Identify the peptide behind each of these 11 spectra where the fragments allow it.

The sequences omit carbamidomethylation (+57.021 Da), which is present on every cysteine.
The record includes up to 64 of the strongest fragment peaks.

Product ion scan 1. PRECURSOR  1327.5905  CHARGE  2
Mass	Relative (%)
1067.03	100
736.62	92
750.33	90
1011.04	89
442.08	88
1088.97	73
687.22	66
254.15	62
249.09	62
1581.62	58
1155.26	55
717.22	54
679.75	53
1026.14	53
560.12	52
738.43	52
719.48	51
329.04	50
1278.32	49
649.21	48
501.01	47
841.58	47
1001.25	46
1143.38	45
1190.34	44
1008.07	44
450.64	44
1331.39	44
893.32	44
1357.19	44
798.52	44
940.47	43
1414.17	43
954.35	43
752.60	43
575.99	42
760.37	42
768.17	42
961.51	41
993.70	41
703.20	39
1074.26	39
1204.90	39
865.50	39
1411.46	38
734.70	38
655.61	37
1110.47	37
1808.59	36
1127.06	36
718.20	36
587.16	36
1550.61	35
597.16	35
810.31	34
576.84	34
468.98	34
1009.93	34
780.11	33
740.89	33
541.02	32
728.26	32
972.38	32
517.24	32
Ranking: none found

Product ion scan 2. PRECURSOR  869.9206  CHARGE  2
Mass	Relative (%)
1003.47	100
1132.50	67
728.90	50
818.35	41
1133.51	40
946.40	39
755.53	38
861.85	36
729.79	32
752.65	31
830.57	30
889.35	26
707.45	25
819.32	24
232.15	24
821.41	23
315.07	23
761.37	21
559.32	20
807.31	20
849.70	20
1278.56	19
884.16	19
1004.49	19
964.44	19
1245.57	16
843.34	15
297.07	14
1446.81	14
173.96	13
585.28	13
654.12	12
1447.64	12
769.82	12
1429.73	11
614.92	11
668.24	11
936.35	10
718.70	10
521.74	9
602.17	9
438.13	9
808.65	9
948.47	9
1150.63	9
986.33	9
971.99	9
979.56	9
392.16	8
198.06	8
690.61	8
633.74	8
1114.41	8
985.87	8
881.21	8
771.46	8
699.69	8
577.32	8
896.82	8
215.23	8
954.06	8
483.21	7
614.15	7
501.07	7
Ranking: no confident match

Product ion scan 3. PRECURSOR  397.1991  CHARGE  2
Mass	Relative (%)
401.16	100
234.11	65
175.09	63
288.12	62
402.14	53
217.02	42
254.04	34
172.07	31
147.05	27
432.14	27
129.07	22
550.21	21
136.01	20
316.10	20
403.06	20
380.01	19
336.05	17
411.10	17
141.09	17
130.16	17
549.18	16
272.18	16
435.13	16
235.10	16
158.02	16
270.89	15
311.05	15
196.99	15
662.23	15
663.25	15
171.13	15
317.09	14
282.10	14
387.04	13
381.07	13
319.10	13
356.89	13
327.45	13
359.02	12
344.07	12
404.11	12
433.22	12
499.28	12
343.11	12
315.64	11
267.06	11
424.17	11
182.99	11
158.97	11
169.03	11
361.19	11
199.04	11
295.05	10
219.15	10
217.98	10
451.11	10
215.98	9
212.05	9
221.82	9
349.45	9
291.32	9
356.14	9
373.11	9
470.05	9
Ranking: unknown

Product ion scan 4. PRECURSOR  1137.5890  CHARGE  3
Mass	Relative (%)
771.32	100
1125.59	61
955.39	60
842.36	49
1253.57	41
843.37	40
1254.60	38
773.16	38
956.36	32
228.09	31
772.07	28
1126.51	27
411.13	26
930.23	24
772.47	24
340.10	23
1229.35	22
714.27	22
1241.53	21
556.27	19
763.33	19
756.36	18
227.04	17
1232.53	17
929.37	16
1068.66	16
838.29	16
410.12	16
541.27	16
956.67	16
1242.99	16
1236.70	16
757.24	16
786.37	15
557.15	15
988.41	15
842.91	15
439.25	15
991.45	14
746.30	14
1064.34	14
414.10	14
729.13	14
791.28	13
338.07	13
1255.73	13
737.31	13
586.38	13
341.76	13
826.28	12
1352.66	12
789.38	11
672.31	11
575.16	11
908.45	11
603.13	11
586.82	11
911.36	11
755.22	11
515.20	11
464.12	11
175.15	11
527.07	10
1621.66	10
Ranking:
  LGVLDAAECPPTFCTSPELVQGIIAGGANALLR - 0.90
Organism: Trichodesmium erythraeum
Ion assignments: 175.15 (y1+), 586.38 (y5+), 714.27 (y7+), 771.32 (y8+), 842.36 (y9+), 955.39 (y10+), 1068.66 (y11+), 1125.59 (y12+), 1253.57 (y13+), 1352.66 (y14+), 1241.53 (y24++), 929.37 (b9+), 1232.53 (y24-H2O++), 911.36 (b9-H2O+), 541.27 (a6+), 956.36 (y10+ 13C), 1126.51 (y12+ 13C), 1254.60 (y13+ 13C)

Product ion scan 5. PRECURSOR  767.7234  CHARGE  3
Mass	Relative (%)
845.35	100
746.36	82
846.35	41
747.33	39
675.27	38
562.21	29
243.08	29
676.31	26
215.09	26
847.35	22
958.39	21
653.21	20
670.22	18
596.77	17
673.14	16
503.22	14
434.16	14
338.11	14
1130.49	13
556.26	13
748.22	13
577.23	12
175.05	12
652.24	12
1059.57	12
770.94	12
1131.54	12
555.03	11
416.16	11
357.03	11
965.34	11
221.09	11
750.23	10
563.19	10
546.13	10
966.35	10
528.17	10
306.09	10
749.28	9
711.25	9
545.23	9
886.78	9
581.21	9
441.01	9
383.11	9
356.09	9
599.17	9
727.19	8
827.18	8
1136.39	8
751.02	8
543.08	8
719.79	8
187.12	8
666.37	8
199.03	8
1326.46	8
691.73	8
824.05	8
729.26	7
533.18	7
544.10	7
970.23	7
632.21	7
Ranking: none found

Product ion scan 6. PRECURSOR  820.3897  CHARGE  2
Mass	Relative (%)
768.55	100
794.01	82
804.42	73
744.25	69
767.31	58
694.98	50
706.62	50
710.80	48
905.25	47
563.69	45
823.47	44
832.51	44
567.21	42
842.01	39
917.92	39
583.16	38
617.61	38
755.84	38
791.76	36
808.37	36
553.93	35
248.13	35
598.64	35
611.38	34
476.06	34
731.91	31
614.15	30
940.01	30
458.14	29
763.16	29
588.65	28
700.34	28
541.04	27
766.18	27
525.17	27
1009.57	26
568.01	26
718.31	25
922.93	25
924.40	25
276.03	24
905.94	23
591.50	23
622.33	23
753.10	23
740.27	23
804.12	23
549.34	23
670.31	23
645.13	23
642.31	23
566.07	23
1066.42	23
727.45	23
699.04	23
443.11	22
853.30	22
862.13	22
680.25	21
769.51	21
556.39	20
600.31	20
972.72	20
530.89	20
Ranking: not identified

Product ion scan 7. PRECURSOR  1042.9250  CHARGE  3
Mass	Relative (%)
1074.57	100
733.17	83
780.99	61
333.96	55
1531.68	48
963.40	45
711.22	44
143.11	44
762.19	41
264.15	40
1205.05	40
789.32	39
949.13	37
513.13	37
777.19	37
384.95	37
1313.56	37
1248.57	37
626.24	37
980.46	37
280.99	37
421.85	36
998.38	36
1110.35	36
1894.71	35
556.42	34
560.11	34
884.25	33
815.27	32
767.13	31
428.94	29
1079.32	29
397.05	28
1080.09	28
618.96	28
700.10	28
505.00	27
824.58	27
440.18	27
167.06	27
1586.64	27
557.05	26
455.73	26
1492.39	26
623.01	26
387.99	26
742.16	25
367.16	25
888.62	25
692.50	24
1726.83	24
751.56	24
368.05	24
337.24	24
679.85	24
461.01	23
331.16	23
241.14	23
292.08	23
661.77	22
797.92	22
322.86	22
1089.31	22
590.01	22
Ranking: unknown

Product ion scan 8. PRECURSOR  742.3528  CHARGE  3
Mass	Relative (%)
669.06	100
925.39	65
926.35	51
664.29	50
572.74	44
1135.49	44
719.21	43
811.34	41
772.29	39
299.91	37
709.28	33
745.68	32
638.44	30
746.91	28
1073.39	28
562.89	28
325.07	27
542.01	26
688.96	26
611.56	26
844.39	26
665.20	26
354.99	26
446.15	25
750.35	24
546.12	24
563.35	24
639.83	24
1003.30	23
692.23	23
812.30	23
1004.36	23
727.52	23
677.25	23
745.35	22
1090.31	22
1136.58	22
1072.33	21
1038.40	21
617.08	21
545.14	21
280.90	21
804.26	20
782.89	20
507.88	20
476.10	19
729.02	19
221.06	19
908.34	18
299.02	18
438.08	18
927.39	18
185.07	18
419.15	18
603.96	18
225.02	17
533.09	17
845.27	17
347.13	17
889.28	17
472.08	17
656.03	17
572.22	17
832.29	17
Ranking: unidentified

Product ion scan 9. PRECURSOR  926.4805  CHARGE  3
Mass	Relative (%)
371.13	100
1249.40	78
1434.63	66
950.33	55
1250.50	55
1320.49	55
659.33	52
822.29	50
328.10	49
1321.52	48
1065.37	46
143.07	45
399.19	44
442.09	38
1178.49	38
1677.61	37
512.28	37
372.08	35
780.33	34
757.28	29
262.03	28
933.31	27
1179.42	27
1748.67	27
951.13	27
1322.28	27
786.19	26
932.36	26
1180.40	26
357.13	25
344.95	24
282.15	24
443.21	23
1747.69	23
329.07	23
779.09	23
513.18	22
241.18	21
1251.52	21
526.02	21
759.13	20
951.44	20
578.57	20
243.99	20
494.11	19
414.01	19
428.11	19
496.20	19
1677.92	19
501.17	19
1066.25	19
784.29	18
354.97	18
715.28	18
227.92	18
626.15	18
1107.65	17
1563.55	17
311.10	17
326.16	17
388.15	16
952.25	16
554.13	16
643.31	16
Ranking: none found

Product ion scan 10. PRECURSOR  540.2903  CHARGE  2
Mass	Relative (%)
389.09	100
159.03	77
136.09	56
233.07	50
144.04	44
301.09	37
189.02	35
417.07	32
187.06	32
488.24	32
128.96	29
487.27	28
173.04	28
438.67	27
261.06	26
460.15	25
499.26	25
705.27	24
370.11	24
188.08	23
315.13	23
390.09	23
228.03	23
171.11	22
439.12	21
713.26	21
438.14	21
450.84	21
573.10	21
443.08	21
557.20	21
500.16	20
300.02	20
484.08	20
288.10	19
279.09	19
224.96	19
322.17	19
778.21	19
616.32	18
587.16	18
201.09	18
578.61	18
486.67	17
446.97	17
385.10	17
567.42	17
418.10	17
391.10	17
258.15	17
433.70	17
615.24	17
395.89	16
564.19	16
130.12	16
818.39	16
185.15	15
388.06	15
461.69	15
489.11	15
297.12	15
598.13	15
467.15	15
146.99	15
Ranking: no peptide assigned

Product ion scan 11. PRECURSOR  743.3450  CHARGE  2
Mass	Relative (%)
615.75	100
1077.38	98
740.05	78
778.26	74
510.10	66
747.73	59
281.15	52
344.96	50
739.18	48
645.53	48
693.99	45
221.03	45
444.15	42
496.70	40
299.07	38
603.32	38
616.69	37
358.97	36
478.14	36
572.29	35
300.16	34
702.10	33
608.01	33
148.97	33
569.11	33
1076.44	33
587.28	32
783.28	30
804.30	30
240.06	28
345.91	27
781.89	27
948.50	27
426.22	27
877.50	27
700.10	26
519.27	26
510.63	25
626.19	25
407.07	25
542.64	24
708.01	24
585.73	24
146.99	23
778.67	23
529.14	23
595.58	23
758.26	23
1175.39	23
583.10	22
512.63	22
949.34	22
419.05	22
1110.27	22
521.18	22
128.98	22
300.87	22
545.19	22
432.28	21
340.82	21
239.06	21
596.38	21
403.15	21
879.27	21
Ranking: none found

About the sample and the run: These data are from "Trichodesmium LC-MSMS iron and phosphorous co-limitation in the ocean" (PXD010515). Species of origin: Trichodesmium erythraeum IMS101. Sample details: strain: IMS101. The enzyme used for digestion was trypsin. The mass spectrometer used for acquisition was Orbitrap Fusion. Fragment masses are of low resolution, good to about 0.5 m/z.